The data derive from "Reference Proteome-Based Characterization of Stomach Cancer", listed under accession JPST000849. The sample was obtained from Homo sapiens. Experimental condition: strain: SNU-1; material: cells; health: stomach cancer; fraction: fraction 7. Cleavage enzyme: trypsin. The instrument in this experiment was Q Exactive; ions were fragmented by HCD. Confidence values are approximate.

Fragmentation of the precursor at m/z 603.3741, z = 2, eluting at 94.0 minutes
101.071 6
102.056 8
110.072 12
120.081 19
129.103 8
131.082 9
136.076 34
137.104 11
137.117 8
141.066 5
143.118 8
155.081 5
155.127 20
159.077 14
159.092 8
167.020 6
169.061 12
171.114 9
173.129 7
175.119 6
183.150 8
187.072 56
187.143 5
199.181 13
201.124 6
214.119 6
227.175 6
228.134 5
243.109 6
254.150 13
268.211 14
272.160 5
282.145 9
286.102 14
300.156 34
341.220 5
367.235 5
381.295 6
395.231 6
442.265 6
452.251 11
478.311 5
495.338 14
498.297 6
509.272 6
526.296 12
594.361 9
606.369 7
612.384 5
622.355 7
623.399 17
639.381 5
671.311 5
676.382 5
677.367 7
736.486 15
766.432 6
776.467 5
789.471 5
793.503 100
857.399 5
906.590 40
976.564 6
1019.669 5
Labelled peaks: {"y1+": 155.127, "y2+": 268.211, "y3+": 381.295, "y4+": 495.338, "y5+": 623.399, "y6+": 736.486, "y7+": 793.503, "y8+": 906.590, "y9+": 1019.669, "b2+": 187.072, "b3+": 300.156, "y1-H2O+": 137.117, "y4-NH3+": 478.311, "y5-NH3+": 606.369, "b2-H2O+": 169.061, "b3-H2O+": 282.145, "b4-H2O+": 395.231, "b5-H2O+": 452.251, "a1+": 102.056, "a2+": 159.077, "a3+": 272.160, "p-H2O++": 594.361, "int. GL-CO": 143.118, "int. GL": 171.114, "int. LL-CO": 199.181, "int. LL": 227.175, "int. NL": 228.134, "int. QN": 243.109, "int. NLL": 341.220, "immonium Q": 101.071}
Match: EGLLGLQNLLK[+8.0142]
Confidence in the match: 99%
PTMs: a heavy SILAC label on K11 | Formula: C48[13C]6H96N12[15N]2O16 | Calculated monoisotopic mass: 1204.7271 Da | Precursor error: +5.4 ppm | Share of listed intensity explained: 63% | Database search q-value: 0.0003 | Order taken from the database: E1-G2